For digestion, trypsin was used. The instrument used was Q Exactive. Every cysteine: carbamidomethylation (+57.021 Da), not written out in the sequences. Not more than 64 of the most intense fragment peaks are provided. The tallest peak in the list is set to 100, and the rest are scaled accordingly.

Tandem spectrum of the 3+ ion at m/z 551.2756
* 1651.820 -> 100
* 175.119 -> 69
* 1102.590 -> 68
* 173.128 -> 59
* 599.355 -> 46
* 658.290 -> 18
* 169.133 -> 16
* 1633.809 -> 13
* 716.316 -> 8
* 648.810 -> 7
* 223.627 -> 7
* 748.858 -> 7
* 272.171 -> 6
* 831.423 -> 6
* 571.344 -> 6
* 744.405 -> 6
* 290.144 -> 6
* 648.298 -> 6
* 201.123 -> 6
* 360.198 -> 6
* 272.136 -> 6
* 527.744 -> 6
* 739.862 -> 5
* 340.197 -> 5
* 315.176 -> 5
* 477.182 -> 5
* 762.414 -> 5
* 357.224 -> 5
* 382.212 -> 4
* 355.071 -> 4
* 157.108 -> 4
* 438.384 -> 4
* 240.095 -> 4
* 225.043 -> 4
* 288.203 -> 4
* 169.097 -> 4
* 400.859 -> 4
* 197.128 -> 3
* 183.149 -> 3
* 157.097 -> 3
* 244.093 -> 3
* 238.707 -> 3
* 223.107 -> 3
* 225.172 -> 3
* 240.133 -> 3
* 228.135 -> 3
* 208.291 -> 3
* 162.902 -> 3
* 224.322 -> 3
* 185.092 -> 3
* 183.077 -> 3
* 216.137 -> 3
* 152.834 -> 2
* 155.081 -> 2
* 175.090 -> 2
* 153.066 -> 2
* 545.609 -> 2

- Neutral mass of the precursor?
  From (m/z − 1.00728) × 3 we get 1650.805 Da.

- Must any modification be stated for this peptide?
  Negative.

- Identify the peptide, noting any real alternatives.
  SIRLEYSQNDRDR [very strong]

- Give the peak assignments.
  y_1-18	157.108
a_2	173.128
y_1	175.119
b_2	201.123
y_3^2	223.627
y_2-18	272.136
y_2	290.144
b_3-17	340.197
b_3	357.224
b_5	599.355
y_10^2	648.298
y_5-17	658.290
b_6-18	744.405
b_6	762.414
b_7-18	831.423
prec	1651.820

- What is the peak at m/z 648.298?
  The ion at m/z 648.298 is y_10^2, corresponding to the last 10 residues (LEYSQNDRDR), charge 2+.

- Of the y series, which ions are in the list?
  y1, y2, y3 and y10.

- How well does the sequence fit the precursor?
  m/z (calc) = 551.2764; error = -1.5 ppm.